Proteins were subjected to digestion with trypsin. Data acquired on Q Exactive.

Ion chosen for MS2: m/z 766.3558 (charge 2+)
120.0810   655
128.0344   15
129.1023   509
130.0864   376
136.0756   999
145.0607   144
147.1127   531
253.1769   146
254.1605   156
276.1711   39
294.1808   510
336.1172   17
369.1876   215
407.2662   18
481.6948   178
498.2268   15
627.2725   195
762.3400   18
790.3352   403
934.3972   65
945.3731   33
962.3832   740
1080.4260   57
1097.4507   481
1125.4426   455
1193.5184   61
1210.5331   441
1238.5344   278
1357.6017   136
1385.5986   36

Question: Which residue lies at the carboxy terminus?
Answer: K, lysine.

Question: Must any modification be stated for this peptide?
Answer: Yes. Present: carbamidomethylation on D7.

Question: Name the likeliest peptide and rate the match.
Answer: RPDEEYD[Carbamidomethyl]YLFK, 0.90

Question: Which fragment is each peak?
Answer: 120.0810 [Imm-F] | 129.1023 [y1-H2O] | 130.0864 [y1-NH3] | 136.0756 [Imm-Y] | 147.1127 [y1] | 254.1605 [b2] | 276.1711 [y2-H2O] | 294.1808 [y2] | 336.1172 [internal-YD[Carbamidomethyl]] | 369.1876 [b3] | 407.2662 [y3] | 481.6948 [b7²⁺] | 498.2268 [b4] | 627.2725 [b5] | 762.3400 [a6] | 790.3352 [b6] | 962.3832 [b7] | 1097.4507 [a8] | 1125.4426 [b8] | 1210.5331 [a9] | 1238.5344 [b9] | 1357.6017 [y10-H2O] | 1385.5986 [b10]

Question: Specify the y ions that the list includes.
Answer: y1, y2 and y3.

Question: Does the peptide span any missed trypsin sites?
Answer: No, none.